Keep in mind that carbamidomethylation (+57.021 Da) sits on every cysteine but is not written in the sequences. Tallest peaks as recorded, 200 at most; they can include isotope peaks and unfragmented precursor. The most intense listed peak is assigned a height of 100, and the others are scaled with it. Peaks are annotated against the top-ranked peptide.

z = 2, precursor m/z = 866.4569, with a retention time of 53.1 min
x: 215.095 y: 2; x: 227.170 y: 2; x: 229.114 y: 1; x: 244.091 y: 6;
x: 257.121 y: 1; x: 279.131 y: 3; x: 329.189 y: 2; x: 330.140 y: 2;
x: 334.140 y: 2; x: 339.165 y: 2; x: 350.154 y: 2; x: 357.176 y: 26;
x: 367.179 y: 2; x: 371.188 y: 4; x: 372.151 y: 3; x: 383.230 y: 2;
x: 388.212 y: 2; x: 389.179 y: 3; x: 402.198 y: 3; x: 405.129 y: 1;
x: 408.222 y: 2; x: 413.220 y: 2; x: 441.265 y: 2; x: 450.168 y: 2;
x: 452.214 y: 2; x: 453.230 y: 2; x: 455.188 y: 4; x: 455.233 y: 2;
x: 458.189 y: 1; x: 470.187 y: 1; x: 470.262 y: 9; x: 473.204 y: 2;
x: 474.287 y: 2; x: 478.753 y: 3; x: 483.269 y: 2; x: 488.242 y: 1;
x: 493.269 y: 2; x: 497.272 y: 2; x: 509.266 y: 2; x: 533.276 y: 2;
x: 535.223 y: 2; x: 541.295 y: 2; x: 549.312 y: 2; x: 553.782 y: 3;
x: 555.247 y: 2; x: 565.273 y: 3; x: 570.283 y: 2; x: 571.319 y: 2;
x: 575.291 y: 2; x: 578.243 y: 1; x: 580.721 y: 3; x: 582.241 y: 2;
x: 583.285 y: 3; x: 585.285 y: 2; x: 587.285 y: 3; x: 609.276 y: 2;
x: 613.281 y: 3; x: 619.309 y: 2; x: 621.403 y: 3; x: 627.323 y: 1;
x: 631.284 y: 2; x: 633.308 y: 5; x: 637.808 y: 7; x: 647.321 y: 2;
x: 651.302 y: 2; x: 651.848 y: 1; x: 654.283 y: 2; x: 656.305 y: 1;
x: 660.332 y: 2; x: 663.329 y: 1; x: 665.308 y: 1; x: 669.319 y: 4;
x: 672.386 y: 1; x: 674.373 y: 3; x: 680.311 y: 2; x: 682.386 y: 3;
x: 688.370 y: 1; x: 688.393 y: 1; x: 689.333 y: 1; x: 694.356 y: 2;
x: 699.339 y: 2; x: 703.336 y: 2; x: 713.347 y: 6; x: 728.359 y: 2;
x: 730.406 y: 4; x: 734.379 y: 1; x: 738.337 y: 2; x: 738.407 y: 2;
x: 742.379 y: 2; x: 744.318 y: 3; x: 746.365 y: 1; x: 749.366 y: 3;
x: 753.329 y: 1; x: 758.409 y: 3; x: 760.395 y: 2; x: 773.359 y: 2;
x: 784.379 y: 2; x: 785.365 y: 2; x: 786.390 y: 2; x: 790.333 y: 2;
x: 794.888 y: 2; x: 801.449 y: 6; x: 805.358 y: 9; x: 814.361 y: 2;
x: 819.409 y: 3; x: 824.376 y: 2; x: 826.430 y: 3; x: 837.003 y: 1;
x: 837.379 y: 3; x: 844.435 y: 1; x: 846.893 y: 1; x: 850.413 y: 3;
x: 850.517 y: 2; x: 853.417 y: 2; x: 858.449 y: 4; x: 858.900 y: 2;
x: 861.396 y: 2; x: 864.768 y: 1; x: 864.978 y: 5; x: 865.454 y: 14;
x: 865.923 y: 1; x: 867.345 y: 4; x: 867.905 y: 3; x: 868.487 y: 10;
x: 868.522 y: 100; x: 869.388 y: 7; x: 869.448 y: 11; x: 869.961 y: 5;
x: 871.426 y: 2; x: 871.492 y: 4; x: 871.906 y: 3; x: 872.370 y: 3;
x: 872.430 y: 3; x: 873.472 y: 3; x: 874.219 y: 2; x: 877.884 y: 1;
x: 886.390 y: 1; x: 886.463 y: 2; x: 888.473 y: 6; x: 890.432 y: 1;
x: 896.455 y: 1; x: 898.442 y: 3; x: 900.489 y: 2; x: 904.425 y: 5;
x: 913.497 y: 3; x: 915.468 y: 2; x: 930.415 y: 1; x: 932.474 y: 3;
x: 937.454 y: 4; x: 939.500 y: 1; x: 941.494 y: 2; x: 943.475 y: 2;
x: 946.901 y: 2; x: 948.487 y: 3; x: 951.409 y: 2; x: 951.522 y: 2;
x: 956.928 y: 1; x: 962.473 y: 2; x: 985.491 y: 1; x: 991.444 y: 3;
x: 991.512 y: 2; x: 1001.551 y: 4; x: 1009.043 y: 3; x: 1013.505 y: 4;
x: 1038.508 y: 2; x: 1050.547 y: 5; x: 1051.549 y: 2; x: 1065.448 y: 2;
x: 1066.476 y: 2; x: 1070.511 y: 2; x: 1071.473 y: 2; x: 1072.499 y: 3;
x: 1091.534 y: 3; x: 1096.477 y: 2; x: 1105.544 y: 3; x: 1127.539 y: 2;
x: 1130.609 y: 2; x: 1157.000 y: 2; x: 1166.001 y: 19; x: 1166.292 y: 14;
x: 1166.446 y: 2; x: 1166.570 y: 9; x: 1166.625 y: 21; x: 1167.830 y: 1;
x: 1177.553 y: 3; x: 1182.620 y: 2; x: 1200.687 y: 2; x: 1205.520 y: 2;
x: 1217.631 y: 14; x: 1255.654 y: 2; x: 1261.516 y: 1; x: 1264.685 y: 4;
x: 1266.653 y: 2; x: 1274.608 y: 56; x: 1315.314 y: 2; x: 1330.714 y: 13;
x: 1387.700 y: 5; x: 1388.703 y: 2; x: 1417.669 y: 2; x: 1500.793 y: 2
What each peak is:
- 1217.63: y12+
- 1330.71: y13+
- 801.45: y8+
- 888.47: y9+
- 713.35: b8-H2O+
- 1001.55: y10+
- 730.41: y7+
- 826.43: b9-H2O+
- 402.20: b5+
- 497.27: b6-H2O+
- 1130.61: y11+
- 474.29: y4+
- 844.44: b9+
Sequence: GSASVISELSAANADVLK
How sure: strong, 90%
Could also be: none in contention
Modified residues: none
Error: -3.3 ppm
Intensity explained: 9%
Bonds covered: 8 of 17
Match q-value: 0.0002
Stretches of unproven order: G1-V5, A12-A14, D15-K18

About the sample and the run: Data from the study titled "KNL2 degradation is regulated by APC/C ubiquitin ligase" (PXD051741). The sample was sourced from Arabidopsis thaliana. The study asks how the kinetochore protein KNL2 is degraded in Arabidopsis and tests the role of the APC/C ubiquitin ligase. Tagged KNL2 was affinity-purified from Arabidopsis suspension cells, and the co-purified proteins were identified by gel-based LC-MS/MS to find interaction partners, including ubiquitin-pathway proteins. Conditions of this sample: extract: IgG bead affinity purification, in-gel tryptic digest. Enzyme: trypsin. Mass spectrometer: maXis.